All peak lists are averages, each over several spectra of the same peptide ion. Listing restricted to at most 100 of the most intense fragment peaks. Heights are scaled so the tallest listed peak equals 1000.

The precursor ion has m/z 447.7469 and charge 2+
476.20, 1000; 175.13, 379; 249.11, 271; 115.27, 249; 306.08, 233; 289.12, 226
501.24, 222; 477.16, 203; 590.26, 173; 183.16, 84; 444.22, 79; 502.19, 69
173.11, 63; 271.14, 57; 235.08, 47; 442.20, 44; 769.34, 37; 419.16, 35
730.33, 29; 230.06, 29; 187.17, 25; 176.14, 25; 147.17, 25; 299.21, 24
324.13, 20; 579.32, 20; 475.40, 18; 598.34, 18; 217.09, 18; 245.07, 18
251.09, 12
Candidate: AAYLAVMR [0.80]
Identified fragments: 175.13: y1 | 289.12: y2-NH3 | 306.08: y2 or b3 | 419.16: b4 | 476.20: y4 | 477.16: y4 M+1

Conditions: The biological material was derived from Zea mays. Fragmentation was done with HCD. Fragment masses are of low resolution, good to about 0.5 m/z.